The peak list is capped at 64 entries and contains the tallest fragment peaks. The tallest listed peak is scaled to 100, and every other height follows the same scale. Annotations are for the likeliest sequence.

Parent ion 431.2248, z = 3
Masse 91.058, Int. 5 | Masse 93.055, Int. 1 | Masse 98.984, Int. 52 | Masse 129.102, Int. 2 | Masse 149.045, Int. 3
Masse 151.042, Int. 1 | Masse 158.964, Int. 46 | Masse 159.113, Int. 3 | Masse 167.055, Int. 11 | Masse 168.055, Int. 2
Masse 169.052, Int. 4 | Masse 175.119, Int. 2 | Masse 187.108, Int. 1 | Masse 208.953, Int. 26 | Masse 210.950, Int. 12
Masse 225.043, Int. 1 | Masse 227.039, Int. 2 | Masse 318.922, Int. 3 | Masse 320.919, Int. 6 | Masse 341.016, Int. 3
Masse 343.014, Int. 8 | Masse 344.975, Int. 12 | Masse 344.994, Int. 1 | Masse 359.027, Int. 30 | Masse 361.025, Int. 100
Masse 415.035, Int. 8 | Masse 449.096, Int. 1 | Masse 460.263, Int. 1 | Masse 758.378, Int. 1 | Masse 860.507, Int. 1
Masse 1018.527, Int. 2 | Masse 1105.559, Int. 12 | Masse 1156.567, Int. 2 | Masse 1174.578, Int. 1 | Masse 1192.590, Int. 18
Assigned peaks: 1192.590 is y11, 1105.559 is y10, 159.113 is a2, 1018.527 is y9, 175.119 is y1, 1174.578 is y11-H2O, 187.108 is b2, 758.378 is y6-NH3, 460.263 is y3
Call: VSSGSVTVDRER [90%]
Molecular formula: C51H90N18O21
Precursor error: -0.2 ppm
Cleavages seen: 5 of 11
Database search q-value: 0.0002
Protein: Putative streptogramin lyase (NVIE_003330, A0A060HCR5)
Taxon: Nitrososphaera viennensis
Precursor neutral mass: 1290.653 Da

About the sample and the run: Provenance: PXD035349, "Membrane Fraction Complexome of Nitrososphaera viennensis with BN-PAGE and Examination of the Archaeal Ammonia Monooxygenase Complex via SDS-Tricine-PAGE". Source species: Nitrososphaera viennensis EN76. Recorded for this sample: strain: EN76; material: membrane fraction; medium: freshwater medium with ammonium chloride and pyruvate; setting: continuous bioreactor culture; extract: n-dodecyl-beta-D-maltoside solubilised membrane proteins, gel bands. Proteins were cut into peptides with trypsin. What were the spectra measured on? Q Exactive HF. Fragment peaks have been charge-reduced to 1+ wherever their charge could be determined.